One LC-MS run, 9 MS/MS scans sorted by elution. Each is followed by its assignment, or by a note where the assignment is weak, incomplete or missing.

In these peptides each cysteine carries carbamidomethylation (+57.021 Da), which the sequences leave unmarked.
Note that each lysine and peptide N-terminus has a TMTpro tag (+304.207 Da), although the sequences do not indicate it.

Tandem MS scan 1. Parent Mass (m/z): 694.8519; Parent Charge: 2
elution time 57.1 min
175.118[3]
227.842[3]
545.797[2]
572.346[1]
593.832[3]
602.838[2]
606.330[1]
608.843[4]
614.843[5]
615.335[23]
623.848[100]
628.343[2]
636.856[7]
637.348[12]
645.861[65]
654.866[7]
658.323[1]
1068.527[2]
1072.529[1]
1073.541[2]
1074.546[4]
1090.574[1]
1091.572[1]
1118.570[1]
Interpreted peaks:
y1 +R	175.118
b2-NH3	572.346
p-H3PO4++	645.861
Best hit: QRVS[Phospho]GNTSR - 0.30 / QRVSGNTS[Phospho]R - 0.15 / QRVSGNT[Phospho]SR - 0.10 / none of these - 0.45

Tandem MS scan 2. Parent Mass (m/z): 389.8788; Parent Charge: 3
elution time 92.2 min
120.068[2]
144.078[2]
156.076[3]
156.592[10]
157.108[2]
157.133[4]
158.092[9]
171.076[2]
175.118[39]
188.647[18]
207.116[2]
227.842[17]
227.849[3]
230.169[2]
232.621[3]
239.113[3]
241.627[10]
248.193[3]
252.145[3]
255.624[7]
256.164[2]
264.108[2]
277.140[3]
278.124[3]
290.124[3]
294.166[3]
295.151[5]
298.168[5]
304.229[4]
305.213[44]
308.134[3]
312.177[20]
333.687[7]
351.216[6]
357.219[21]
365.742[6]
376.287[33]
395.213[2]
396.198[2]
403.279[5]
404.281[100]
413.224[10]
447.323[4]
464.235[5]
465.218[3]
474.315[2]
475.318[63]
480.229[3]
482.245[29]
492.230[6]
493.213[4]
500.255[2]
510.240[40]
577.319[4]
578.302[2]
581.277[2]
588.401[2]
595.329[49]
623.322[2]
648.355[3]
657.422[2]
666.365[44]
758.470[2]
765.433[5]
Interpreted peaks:
y1 +R	175.118
y2 +H	312.177
y2++	156.592
y3 +T	413.224
y3++	207.116
b1 +V	404.281
b2 +A	475.318
b3 +L	588.401
y1-H2O	157.108
y1-NH3	158.092
y2-H2O	294.166
y2-NH3	295.151
y3-H2O	395.213
y3-NH3	396.198
y4-H3PO4	482.245
y4-H3PO4++	241.627
y5-H3PO4	595.329
y5-H3PO4++	298.168
y6-H3PO4	666.365
y6-H3PO4++	333.687
b4-H3PO4	657.422
b5-H3PO4	758.470
a1	376.287
a2	447.323
p-H3PO4+++	357.219
internal TH	239.113
intact tag	305.213
Best hit: VALS[Phospho]THR - 0.99

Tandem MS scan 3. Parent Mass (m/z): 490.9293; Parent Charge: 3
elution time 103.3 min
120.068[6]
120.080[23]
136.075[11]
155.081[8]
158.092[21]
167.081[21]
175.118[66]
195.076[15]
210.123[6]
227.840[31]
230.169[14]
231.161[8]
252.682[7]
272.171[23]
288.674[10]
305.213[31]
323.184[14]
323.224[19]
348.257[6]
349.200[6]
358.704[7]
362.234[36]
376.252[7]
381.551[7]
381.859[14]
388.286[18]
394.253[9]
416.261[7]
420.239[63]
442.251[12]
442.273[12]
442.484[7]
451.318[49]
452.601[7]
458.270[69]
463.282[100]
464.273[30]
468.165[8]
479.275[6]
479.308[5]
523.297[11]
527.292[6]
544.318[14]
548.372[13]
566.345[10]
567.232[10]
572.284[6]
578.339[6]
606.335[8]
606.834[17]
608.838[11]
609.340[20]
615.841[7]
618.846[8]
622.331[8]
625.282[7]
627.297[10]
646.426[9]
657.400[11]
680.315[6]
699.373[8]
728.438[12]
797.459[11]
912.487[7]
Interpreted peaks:
y1 +R	175.118
y3 +QL	416.261
y4 +Q	544.318
y5 +L	657.400
y6 +A	728.438
b1++ +R	231.161
b2++ +D	288.674
y1-NH3	158.092
y4-NH3	527.292
y7-H3PO4	797.459
y8-H3PO4	912.487
b3-H3PO4++	323.184
b4-H3PO4++	358.704
b6-H3PO4++	479.275
p-H3PO4+++	458.270
intact tag	305.213
Best hit: RDS[Phospho]ALQQLR - 0.99

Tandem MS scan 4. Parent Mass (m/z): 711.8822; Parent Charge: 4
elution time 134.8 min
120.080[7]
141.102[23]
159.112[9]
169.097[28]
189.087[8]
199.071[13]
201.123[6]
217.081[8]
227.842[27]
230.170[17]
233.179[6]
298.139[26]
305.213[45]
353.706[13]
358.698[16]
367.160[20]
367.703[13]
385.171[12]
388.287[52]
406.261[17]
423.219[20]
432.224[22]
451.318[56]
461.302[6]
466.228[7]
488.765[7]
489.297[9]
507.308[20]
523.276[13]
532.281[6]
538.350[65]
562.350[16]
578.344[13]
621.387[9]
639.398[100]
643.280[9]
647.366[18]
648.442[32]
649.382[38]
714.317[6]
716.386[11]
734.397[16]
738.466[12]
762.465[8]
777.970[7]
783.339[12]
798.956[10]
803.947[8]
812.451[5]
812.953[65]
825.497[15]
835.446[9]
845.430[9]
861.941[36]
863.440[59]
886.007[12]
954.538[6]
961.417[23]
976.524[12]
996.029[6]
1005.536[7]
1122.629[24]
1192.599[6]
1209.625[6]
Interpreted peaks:
y1 +K	451.318
y2 +S	538.350
y3 +T	639.398
y4 +V	738.466
y5 +S	825.497
y6 +E	954.538
y8 +PA	1122.629
y9++ +K	777.970
y11++ +SE	886.007
b1 +T	406.261
b2 +T	507.308
b3 +A	578.344
b6 +S[Phospho]SE	961.417
b10++	861.941
y3-H2O	621.387
b2-H2O	489.297
b4-H3PO4	647.366
b5-H3PO4	734.397
b6-H3PO4	863.440
b7-H3PO4	976.524
b9-H3PO4	1192.599
b10-H3PO4++	812.953
internal PA-CO	141.102
internal PA	169.097
internal TS	189.087
internal SE-H2O	199.071
internal LS	201.123
internal SE	217.081
internal PAE	298.139
internal PAES	385.171
internal EK	562.350
internal SEK	649.382
internal LSEK	762.465
intact tag	305.213
Best hit: TTAS[Phospho]SELSEKPAESVTSK - 0.80 / TTASS[Phospho]ELSEKPAESVTSK - 0.20

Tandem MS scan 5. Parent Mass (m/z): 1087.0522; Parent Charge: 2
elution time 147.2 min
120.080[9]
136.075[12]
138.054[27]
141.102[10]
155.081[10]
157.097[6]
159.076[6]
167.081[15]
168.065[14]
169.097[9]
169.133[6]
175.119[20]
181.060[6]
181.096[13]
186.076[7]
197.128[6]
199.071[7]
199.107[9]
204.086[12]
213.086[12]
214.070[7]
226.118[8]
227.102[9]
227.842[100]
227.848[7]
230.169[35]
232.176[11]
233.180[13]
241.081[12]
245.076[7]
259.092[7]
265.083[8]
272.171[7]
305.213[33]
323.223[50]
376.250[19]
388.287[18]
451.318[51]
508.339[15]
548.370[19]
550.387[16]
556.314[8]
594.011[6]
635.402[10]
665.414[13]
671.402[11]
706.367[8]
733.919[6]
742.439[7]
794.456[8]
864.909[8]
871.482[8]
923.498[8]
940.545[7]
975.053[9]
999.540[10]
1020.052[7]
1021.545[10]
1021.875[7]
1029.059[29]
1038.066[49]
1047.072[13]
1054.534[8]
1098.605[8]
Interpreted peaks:
y1 +K	451.318
y2 +G	508.339
y3 +Y	671.402
y4 +A	742.439
y5 +E	871.482
y6 +Q	999.540
y7 +V	1098.605
b1 +A	376.250
b5-H3PO4	706.367
p-H3PO4++	1038.066
immonium Y	136.075
intact tag	305.213
Best hit: ASS[Phospho]SSGTIVQEAYGK - 0.35 / ASSS[Phospho]SGTIVQEAYGK - 0.25 / ASSSS[Phospho]GTIVQEAYGK - 0.20 / AS[Phospho]SSSGTIVQEAYGK - 0.10

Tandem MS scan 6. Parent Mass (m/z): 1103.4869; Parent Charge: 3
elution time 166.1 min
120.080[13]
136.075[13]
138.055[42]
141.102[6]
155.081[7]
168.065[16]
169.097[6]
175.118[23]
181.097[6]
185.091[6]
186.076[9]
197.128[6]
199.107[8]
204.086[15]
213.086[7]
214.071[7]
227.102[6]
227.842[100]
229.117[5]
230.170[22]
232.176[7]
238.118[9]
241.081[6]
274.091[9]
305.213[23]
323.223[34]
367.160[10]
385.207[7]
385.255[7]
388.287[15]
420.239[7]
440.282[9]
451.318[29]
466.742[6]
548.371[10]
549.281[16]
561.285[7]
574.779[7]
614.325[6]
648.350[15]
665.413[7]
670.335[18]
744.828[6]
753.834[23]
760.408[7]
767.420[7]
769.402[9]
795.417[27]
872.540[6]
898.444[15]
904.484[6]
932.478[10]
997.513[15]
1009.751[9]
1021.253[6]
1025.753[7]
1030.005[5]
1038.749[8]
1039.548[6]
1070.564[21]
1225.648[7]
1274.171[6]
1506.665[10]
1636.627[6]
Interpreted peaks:
y1 +R	175.118
y3 +PL	385.255
y15	1636.627
b3 +YSD	670.335
b4 +V	769.402
b5 +E	898.444
b6 +V	997.513
a1	440.282
immonium F	120.080
immonium Y	136.075
intact tag	305.213
Best hit: YSDVEVPASVTGYSFAS[Phospho]DGDSGTCSPLR - 0.25 / YSDVEVPASVTGYSFASDGDSGTCS[Phospho]PLR - 0.25 / YSDVEVPASVTGYSFASDGDS[Phospho]GTCSPLR - 0.10 / YSDVEVPASVTGYS[Phospho]FASDGDSGTCSPLR - 0.10 / none of these - 0.30

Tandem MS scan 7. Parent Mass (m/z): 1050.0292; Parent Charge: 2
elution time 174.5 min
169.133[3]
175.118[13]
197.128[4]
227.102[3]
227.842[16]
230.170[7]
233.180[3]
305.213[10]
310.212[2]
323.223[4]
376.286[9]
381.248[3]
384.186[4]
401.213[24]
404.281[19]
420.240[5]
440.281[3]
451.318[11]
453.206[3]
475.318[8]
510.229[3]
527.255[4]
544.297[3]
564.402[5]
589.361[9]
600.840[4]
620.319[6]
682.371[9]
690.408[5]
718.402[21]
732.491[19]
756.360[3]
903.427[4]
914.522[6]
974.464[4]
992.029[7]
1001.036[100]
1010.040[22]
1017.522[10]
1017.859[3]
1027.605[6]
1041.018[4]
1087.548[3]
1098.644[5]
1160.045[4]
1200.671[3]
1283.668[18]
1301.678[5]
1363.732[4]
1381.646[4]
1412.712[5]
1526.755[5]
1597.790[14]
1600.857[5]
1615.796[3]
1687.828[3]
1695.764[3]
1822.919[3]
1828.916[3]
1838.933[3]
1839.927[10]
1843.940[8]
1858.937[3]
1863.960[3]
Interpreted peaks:
y1 +R	175.118
y3 +PE	401.213
y12	1381.646
y15 +ANE	1695.764
b1 +V	404.281
b2 +A	475.318
b3 +N	589.361
b4 +E	718.402
b6 +PV	914.522
b7 +L	1027.605
b8 +A	1098.644
y3-NH3	384.186
y5-H3PO4	527.255
y7-H3PO4	756.360
y8-H3PO4	903.427
y9-H3PO4	974.464
y10-H3PO4	1087.548
y12-H3PO4	1283.668
y13-H3PO4	1412.712
y14-H3PO4	1526.755
y15-H3PO4	1597.790
b13-H3PO4	1600.857
a1	376.286
a4	690.408
p-H3PO4++	1001.036
p-H2O++	1041.018
internal PV-CO	169.133
internal PV	197.128
internal EP	227.102
internal PVL	310.212
internal PVLA	381.248
intact tag	305.213
Best hit: VANEPVLAFTQGS[Phospho]PER - 0.98

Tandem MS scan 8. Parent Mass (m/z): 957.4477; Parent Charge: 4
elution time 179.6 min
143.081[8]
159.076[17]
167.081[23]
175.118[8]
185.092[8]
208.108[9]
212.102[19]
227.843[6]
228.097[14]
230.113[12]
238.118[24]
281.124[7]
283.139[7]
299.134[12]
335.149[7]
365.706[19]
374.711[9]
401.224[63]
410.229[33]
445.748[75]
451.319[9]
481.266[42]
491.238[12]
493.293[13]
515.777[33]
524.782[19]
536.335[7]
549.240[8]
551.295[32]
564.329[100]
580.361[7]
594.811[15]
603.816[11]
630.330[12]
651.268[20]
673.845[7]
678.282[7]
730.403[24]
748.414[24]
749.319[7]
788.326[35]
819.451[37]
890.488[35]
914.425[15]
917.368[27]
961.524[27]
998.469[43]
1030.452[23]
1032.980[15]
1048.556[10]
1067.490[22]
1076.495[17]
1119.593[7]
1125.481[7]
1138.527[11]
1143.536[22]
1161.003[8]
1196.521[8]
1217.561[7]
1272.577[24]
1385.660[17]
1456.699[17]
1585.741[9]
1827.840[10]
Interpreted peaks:
y1 +R	175.118
y2 +C	335.149
y4 +GV	491.238
y5 +C	651.268
y6 +H	788.326
y7 +E	917.368
y8 +L	1030.452
y9 +L	1143.536
y10 +E	1272.577
y11 +L	1385.660
y12 +A	1456.699
y13 +E	1585.741
y17	1827.840
y17++	914.425
y19++ +PA	998.469
y21++ +SS[Phospho]	1125.481
y22++ +A	1161.003
y23++ +A	1196.521
b2 +ST	493.293
b3 +A	564.329
b5 +PS	748.414
b6 +A	819.451
b7 +A	890.488
b8 +A	961.524
b9 +S	1048.556
b10 +A	1119.593
y20-H3PO4++	1032.980
y21-H3PO4++	1076.495
b5-H2O	730.403
a3	536.335
internal AA	143.081
internal SA	159.076
internal PS-H2O	167.081
internal PS	185.092
internal SAA-H2O	212.102
internal SAA	230.113
internal PAGG	283.139
Best hit: STAPSAAASASASAAASS[Phospho]PAGGGAEALELLEHCGVCR - 0.98

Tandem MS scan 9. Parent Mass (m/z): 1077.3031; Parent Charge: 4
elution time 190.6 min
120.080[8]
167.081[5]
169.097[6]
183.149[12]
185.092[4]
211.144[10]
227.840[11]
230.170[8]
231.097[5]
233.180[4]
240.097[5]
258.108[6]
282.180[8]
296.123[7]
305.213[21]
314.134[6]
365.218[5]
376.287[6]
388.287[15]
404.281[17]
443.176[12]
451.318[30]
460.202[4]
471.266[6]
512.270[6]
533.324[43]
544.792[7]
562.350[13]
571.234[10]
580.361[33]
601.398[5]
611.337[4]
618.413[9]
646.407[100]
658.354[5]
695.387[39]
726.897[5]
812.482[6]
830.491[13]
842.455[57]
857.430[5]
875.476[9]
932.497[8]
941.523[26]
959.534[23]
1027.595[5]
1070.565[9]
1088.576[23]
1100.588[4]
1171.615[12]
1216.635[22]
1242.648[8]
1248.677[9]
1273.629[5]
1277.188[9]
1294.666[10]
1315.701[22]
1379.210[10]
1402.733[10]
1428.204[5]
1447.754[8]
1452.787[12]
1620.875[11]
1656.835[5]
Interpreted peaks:
y1 +K	451.318
y2 +E	580.361
y3 +D	695.387
y4 +F	842.455
y5 +V	941.523
y5++	471.266
y6 +E	1070.565
y7 +T	1171.615
y8 +A	1242.648
y10 +PL	1452.787
y10++	726.897
y12 +PA	1620.875
b1 +V	404.281
b2 +E	533.324
b3 +L	646.407
b5 +PS	830.491
b6 +E	959.534
b7 +E	1088.576
b8 +Q	1216.635
b9 +V	1315.701
b10 +S	1402.733
y2-H2O	562.350
b5-H2O	812.482
b13-H3PO4	1656.835
b19-H3PO4++	1294.666
a1	376.287
a3	618.413
internal PS-H2O	167.081
internal PA	169.097
internal LP-CO	183.149
internal PS	185.092
internal LP	211.144
internal TE	231.097
internal EQ-H2O	240.097
internal EQ	258.108
internal APL	282.180
internal PSE-H2O	296.123
internal PSE	314.134
internal PSEE	443.176
internal PLATE	512.270
internal PSEEQ	571.234
internal KPA	601.398
internal PLATEV	611.337
internal PSEEK	875.476
immonium F	120.080
intact tag	305.213
Best hit: VELPSEEQVSGS[Phospho]QGPSEEKPAPLATEVFDEK - 0.80 / VELPSEEQVSGSQGPS[Phospho]EEKPAPLATEVFDEK - 0.15 / VELPSEEQVS[Phospho]GSQGPSEEKPAPLATEVFDEK - 0.05

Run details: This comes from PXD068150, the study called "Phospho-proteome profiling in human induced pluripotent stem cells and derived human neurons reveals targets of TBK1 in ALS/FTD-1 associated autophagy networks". The sample was prepared from Homo sapiens. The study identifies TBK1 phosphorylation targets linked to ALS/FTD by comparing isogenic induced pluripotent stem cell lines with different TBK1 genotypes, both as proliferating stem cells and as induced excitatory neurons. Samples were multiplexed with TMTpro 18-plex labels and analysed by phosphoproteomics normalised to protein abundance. Sample details: method: TMTpro 18-plex, Orbitrap HCD MS2. Proteolysis was carried out with trypsin. The peptide ions were fragmented by HCD.